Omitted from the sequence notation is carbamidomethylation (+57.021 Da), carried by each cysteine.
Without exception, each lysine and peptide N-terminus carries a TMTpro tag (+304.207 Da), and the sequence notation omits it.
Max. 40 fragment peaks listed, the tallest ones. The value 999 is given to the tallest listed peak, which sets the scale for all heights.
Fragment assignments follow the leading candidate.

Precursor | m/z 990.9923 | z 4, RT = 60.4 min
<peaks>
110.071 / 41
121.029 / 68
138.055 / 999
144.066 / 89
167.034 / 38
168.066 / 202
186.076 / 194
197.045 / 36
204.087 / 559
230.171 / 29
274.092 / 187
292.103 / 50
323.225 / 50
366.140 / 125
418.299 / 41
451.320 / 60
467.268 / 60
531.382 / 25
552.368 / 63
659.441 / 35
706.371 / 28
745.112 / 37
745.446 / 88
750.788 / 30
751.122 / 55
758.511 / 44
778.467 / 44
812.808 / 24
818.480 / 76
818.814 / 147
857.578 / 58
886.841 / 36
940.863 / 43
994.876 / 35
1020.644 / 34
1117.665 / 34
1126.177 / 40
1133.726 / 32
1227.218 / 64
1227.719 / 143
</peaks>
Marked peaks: y1 = 451.320, y2 = 552.368, b1 = 418.299, b2 = 531.382, b3 = 659.441, b4 = 758.511, b5 = 857.578, b6 = 1020.644, b7 = 1133.726, HexNAc fragment oxonium = 138.055, HexNAc fragment oxonium = 144.066, HexNAc-2H2O oxonium = 168.066, HexNAc-H2O oxonium = 186.076, HexNAc oxonium = 204.087, NeuAc-H2O oxonium = 274.092, NeuAc oxonium = 292.103, HexHexNAc oxonium = 366.140, Y0^3 = 750.788, Y1^3 = 818.480, Y1^2 = 1227.218, imm. H = 110.071, Y0^3 M+1 = 751.122, Y1^3 M+1 = 818.814, Y1^2 M+1 = 1227.719
Interpretation: LLQVVYLHSNN(HexNAc3Hex5NeuAc1)ITK [0.90]
PTMs: an N-glycan of composition HexNAc3Hex5NeuAc1 on N11 | Matched intensity: 83% | Protein: Biglycan (BGN, P21810) | Protein positions: 301-314 | Precursor neutral mass: 3959.940 Da | Residues the ladder does not order: H8-I12

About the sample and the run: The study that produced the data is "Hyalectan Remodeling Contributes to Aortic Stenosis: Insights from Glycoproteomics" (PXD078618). The sample originates from Homo sapiens. Experimental condition: material: aortic valve leaflet; extract: guanidine HCl extract, glycopeptide enriched (HILIC-Z); multiplexed groups: control valve, noncalcified and calcified regions of diseased valve, pooled reference. Proteins were subjected to digestion with trypsin. MS2 spectra: HCD, acquired on Orbitrap Ascend.